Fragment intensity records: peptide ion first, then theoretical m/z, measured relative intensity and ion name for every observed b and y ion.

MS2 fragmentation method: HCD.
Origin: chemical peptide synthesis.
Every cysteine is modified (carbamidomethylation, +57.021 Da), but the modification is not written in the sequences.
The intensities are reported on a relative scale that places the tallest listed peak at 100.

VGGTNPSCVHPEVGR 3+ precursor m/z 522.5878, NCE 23
157.097	7 = b2
214.119	4 = b3
279.156	1 = y5++
315.166	5 = b4
429.209	8 = b5
477.235	2 = y8++
505.230	3 = b10++
520.751	7 = y9++
557.304	7 = y5
569.277	100 = y10++
626.299	31 = y11++
676.822	7 = y12++
694.363	2 = y6
696.322	1 = b14++
705.333	21 = y13++
733.844	50 = y14++

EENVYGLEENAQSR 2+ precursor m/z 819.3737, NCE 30
175.119	5 = y1
259.092	23 = b2
262.151	6 = y2
373.135	49 = b3
390.210	6 = y3
461.247	5 = y4
472.204	20 = b4
575.290	15 = y5
583.775	4 = y10++
635.267	2 = b5
692.289	2 = b6
704.332	22 = y6
805.373	2 = b7
833.375	43 = y7
946.459	18 = y8
1003.480	97 = y9
1166.544	100 = y10
1265.612	10 = y11
1379.655	5 = y12

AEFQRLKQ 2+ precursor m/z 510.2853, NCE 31
147.076	63 = y1
201.087	50 = b2
275.171	19 = y2
410.245	60 = y6++
474.767	15 = y7++
544.357	21 = y4
632.315	16 = b5
672.415	36 = y5
745.399	27 = b6
819.484	100 = y6
873.494	59 = b7

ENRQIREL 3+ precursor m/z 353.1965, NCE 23
132.102	13 = y1
399.222	41 = b6++
407.748	16 = y6++
417.246	100 = y3
463.744	9 = b7++
464.770	39 = y7++
528.253	5 = b4
530.330	28 = y4
658.388	5 = y5

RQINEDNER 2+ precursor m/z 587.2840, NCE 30
175.119	61 = y1
285.167	3 = b2
398.251	11 = b3
418.204	97 = y3
500.228	4 = b8++
533.231	19 = y4
641.337	17 = b5
756.363	100 = b6
776.317	4 = y6
870.406	16 = b7
889.401	14 = y7
999.449	48 = b8
1017.460	39 = y8

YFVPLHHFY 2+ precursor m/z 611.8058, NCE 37
182.081	9 = y1
311.139	100 = b2
329.150	15 = y2
407.206	20 = y6++
410.207	2 = b3
466.208	66 = y3
603.267	29 = y4
716.352	8 = y5
813.404	40 = y6
912.473	8 = y7
1059.541	1 = y8

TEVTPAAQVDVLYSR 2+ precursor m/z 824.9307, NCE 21
175.119	1 = y1
231.098	25 = b2
262.151	5 = y2
330.166	23 = b3
425.214	7 = y3
431.214	57 = b4
528.266	1 = b5
538.298	6 = y4
599.304	4 = b6
609.828	77 = y11++
637.367	3 = y5
660.351	37 = y12++
670.341	7 = b7
709.886	12 = y13++
752.394	7 = y6
798.399	4 = b8
851.462	8 = y7
897.468	4 = b9
979.521	14 = y8
1012.495	1 = b10
1050.558	10 = y9
1111.563	3 = b11
1121.595	5 = y10
1218.648	100 = y11
1224.647	3 = b12
1319.695	17 = y12
1387.710	2 = b13
1418.764	4 = y13

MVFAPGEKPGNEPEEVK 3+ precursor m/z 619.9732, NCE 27
147.113	4 = y1
231.116	26 = b2
246.181	5 = y2
378.185	15 = b3
449.222	5 = b4
499.743	1 = y9++
563.791	2 = y10++
601.319	4 = y5
656.823	4 = y12++
705.349	100 = y13++
740.868	22 = y14++
814.402	54 = y15++
863.936	6 = y16++
998.479	12 = y9
1126.574	1 = y10